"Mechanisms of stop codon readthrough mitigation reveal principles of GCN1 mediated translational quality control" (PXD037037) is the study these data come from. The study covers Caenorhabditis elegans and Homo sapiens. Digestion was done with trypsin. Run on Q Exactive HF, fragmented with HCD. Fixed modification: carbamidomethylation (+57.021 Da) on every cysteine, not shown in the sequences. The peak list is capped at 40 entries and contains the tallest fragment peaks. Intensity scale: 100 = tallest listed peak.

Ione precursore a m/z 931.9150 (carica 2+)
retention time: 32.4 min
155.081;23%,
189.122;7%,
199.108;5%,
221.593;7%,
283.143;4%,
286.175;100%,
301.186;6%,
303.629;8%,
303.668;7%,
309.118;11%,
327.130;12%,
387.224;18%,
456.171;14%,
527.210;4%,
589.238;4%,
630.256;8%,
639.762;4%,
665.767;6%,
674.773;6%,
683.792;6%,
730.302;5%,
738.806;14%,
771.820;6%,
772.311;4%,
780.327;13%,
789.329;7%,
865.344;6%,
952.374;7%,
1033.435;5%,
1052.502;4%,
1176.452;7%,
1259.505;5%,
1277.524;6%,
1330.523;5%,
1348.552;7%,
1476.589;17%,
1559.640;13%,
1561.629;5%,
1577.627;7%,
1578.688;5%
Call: (pyro)-QSQEASNHSSHTAQTPGI
How sure: 99%
Alternatives: none close
PTMs: cyclisation to pyroglutamate on the N-terminus
Chemical formula: C75H115N25O31
Calculated monoisotopic mass: 1861.8191 Da
Error: -2.0 ppm
Share of listed intensity explained: 82%
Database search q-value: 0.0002
Precursor neutral mass: 1861.815 Da
Order not fixed by the main ion series: Q1-Q3, S6-H8, S10-H11, G17-I18
Fragment annotation: 155.081 int PG, 189.122 y2, 199.108 int TP, 286.175 y3, 309.118 b3-H2O, 327.130 b3, 387.224 y4, 456.171 b4, 527.210 b5, 630.256 b12-H2O²⁺, 665.767 b13-H2O²⁺, 674.773 b13²⁺, 730.302 b14-NH3²⁺, 738.806 b14²⁺, 780.327 b15-H2O²⁺, 789.329 b15²⁺, 865.344 b8, 952.374 b9, 1176.452 b11, 1259.505 b12-H2O, 1277.524 b12, 1330.523 b13-H2O, 1348.552 b13, 1476.589 b14, 1559.640 b15-H2O, 1577.627 b15